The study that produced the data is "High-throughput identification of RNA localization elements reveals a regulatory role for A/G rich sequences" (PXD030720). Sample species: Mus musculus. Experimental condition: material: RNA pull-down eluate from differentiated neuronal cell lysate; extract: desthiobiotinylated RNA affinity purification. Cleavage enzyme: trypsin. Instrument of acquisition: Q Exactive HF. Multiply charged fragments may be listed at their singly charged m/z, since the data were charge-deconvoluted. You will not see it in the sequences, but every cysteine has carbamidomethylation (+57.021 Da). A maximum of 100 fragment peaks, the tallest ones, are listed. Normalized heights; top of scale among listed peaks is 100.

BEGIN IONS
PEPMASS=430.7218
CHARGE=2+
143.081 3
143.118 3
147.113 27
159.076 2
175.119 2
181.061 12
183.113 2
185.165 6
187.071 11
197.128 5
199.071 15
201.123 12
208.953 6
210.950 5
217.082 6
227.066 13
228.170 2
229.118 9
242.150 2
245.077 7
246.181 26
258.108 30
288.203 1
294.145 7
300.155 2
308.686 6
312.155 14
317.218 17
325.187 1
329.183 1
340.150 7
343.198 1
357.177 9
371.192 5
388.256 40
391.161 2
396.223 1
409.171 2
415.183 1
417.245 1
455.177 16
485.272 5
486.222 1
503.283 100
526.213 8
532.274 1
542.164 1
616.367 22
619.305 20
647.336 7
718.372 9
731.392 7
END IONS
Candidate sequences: {"EDIDAAVK": "near certain"}
Chemical formula: C36H61N9O15; Precursor error: +0.4 ppm; Bonds covered: 7 of 7; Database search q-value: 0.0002; Protein's organism: Mus musculus; Neutral mass: 859.429 Da; Residues the ladder does not order: none
Identified fragments: y5 = 503.283, y4 = 388.256, internal DAA = 258.108, y1 = 147.113, y2 = 246.181, y6 = 616.367, y3 = 317.218, b4-H2O = 455.177, b2-H2O = 227.066, internal DI-CO = 201.123, internal DA = 187.071, internal DI = 229.118, internal DAAV = 357.177, b5-H2O = 526.213, b2 = 245.077, y7 = 731.392, b3-H2O = 340.150, y6^2+ = 308.686, a2 = 217.082, internal IDAA = 371.192, y5-H2O = 485.272, internal AA = 143.081, internal AAV = 242.150, internal DA-CO = 159.076, y2-H2O = 228.170, internal IDA = 300.155, internal DIDA = 415.183